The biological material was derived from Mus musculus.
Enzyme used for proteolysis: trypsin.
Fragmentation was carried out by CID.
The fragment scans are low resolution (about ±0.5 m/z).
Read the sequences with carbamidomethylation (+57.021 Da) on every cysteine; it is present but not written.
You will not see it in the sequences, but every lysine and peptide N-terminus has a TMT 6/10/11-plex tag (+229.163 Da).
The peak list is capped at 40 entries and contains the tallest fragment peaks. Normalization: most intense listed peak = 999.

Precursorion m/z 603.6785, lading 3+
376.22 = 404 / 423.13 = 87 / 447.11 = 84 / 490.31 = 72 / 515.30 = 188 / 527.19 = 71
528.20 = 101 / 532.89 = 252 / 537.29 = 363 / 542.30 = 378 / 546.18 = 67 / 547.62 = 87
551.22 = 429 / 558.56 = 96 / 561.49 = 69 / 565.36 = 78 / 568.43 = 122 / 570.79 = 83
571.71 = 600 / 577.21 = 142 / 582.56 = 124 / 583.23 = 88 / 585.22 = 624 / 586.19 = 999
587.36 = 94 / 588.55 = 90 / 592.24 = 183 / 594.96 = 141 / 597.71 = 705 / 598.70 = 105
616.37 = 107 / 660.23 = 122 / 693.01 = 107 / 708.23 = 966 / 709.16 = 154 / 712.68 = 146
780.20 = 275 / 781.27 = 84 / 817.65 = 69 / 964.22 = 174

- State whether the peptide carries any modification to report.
  No reportable modification.

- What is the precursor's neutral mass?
  It is 1808.014 Da, since (m/z − 1.00728) × 3 gives that value.

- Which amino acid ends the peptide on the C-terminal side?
  Arginine (R).

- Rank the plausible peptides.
  1. GASTFSPSHPLLPLR (prob. 0.95)

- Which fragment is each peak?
  708.23 y6 | 423.13 y7++ | 515.30 y9++ | 558.56 y10++ | 546.18 b4 | 693.01 b5 | 780.20 b6 | 964.22 b8 | 551.22 b9++ | 712.68 b12++ | 817.65 b14++ | 542.30 b9-H2O++ | 597.71 parent-H2O+++ | 709.16 y6 13C | 781.27 b6 13C

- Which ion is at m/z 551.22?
  The peak at m/z 551.22 belongs to b9++, i.e. the first 9 residues (GASTFSPSH), charge 2+.

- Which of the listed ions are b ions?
  b4, b5, b6, b8, b9, b12 and b14.

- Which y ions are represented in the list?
  y6, y7, y9 and y10.